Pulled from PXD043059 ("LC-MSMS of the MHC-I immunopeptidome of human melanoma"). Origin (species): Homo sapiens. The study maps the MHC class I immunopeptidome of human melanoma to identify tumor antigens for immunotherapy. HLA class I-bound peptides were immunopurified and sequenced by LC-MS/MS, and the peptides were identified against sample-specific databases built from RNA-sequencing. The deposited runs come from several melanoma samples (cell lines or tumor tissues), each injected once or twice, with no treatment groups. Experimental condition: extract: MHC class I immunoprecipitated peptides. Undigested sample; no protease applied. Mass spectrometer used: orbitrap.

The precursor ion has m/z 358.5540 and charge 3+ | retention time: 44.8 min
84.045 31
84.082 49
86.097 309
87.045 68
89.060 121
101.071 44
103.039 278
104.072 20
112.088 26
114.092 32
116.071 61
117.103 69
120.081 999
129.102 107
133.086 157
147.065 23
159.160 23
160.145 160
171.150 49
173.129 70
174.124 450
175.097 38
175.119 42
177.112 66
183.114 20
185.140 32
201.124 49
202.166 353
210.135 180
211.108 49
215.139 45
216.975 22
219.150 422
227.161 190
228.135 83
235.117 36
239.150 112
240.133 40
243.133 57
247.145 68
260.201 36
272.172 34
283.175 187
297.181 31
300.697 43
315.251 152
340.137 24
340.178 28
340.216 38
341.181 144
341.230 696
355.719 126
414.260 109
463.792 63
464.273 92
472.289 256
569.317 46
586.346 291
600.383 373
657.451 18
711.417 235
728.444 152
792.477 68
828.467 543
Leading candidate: FVVQKISPR, probability 99%
Chemical formula: C50H84N14O12; Calculated monoisotopic mass: 1072.6393 Da; Precursor mass error: +0.8 ppm; Backbone bonds with an ion: 7 of 8; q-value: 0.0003; Species: Homo sapiens; Order not fixed by the main ion series: I6-S7
Ion assignments: 84.045 imm(Q-NH3) | 84.082 imm(K-NH3) | 86.097 imm(L/I) | 101.071 imm(Q) | 112.088 imm(R-NH3) | 120.081 imm(F) | 175.119 y1 | 219.150 a2 | 228.135 y4-NH3 2+ | 247.145 b2 | 272.172 y2 | 300.697 y5 2+ | 355.719 y6-H2O 2+ | 414.260 y7 2+ | 463.792 y8 2+ | 472.289 y4 | 600.383 y5 | 711.417 y6-NH3 | 728.444 y6